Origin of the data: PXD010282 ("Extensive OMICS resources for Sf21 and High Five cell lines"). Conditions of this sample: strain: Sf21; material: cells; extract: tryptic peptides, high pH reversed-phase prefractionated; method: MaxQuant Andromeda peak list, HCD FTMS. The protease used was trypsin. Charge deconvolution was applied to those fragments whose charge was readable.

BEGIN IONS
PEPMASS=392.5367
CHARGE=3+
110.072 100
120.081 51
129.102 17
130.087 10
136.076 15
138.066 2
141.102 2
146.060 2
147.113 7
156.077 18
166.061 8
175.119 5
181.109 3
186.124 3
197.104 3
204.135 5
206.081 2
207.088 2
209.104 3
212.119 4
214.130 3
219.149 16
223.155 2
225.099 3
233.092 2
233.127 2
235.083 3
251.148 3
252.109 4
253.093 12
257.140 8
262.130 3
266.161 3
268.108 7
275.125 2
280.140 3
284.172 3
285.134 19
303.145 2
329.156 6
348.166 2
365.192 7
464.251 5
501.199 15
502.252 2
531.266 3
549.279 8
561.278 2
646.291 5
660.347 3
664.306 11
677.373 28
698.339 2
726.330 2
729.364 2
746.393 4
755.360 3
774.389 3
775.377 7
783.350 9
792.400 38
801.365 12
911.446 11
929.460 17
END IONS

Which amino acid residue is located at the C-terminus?
Lysine, i.e. K.

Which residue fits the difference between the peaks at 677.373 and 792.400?
The separation is 115.027, consistent with asparagine (N) with deamidation at residue mass 115.027.

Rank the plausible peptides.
{"VFHN(deam)GRPYGK": 0.99}

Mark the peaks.
147.113 y1 | 204.135 y2 | 464.251 y4 | 677.373 y6 | 792.400 y7 | 929.460 y8 | 129.102 y1-H2O | 130.087 y1-NH3 | 186.124 y2-H2O | 660.347 y6-NH3 | 775.377 y7-NH3 | 348.166 b6-NH3²⁺ | 219.149 a2 | 214.130 internal GR | 225.099 internal HN(deam)-CO | 253.093 internal HN(deam) | 257.140 internal FH-CO | 285.134 internal FH | 329.156 internal N(deam)GR | 110.072 imm(H) | 120.081 imm(F) | 136.076 imm(Y)